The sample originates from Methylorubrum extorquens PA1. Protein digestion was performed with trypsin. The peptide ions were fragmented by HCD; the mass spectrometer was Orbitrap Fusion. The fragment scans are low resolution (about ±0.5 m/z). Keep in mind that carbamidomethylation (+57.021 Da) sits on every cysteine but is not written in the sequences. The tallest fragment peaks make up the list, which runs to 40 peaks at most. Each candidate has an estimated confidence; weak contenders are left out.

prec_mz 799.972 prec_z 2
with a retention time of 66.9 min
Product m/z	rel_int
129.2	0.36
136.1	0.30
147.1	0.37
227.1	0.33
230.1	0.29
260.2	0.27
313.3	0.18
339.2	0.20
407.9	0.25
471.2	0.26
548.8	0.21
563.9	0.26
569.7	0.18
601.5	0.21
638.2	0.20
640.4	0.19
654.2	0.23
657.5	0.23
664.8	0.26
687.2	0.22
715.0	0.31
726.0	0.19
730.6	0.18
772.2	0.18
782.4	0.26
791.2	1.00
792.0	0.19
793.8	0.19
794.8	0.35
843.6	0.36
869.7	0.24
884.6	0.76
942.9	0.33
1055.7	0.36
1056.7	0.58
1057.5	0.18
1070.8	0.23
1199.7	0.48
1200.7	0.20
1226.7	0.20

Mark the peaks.
147.1 → y1 +K
260.2 → y2 +L
601.5 → y5 +EVL
730.6 → y6 +E
843.6 → y7 +I
942.9 → y8 +V
1070.8 → y9 +Q
1199.7 → y10 +E
664.8 → y11++ +K
715.0 → y12++ +T
657.5 → b6
869.7 → b8 +VI
1226.7 → b11 +EEV
129.2 → y1-H2O
640.4 → b6-NH3
791.2 → parent-H2O++
1200.7 → y10 13C

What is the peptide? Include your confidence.
GLTKEQVIEEVLLK (confidence 99%)

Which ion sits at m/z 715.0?
m/z 715.0 is due to y12++, that is, the last 12 residues (TKEQVIEEVLLK), charge 2+.